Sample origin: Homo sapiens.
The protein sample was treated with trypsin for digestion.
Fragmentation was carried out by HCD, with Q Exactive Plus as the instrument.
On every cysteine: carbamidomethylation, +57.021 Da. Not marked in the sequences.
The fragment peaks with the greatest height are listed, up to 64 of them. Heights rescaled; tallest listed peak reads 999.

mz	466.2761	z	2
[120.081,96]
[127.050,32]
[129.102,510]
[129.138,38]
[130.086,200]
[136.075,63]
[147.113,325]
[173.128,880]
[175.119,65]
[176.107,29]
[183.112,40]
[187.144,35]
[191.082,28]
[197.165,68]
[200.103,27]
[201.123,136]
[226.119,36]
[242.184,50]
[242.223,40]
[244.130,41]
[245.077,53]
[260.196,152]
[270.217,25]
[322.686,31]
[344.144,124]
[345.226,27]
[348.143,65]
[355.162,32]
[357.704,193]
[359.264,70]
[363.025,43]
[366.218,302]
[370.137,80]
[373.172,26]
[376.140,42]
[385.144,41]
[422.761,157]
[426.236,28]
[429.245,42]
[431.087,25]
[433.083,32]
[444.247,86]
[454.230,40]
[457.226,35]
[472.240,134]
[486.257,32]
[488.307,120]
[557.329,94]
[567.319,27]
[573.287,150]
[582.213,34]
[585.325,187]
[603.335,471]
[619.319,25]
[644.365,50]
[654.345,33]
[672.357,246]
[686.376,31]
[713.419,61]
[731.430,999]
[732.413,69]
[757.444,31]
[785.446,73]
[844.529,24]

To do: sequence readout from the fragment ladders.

With a charge of 2+, the precursor at m/z 466.2761 amounts to 930.538 Da as a neutral molecule.

y-ion ladder, read starting at the C-terminus, from H2O plus a proton (19.018):
y1 147.113: +128.095 = K
y2 260.196: +113.083 = L/I
y3 359.264: +99.068 = V
y4 488.307: +129.043 = E
y5 603.335: +115.028 = D
y6 731.430: +128.095 = K
Difference between MH+ and the last y ion: 200.11 = a gap, perhaps L/I + S, or T + V

From a start of one proton (1.007), the b ions read from the N-terminal end:
b2 201.123: +200.116 = a gap, perhaps L/I + S, or T + V
b4 444.247: +243.124 = a gap, perhaps D + K, or R + S
b5 573.287: +129.040 = E
b6 672.357: +99.070 = V
b7 785.446: +113.089 = L/I
Remainder from the last b ion to MH+ minus water: 128.09 = K

Result: <gap 200.116>KDEVLK, incomplete where a mass is shown. I and L are not distinguished.

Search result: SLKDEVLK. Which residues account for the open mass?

200.116 Da is SL, whose residues add up to 200.116.
Whole peptide: calculated 930.539 Da, measured 930.538.

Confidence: high, 99%
Fragment matches: {"147.113": "y1", "260.196": "y2", "359.264": "y3", "488.307": "y4", "603.335": "y5", "731.430": "y6", "366.218": "y6++", "422.761": "y7++", "201.123": "b2", "444.247": "b4", "573.287": "b5", "672.357": "b6", "785.446": "b7", "129.102": "y1-H2O", "130.086": "y1-NH3", "242.184": "y2-H2O", "585.325": "y5-H2O", "713.419": "y6-H2O", "357.704": "y6-NH3++", "183.112": "b2-H2O", "426.236": "b4-H2O", "654.345": "b6-H2O", "173.128": "a2", "644.365": "a6", "757.444": "a7", "244.130": "int KD", "245.077": "int DE", "344.144": "int DEV", "355.162": "int KDE-H2O", "373.172": "int KDE", "457.226": "int DEVL", "472.240": "int KDEV", "486.257": "int LKDE"}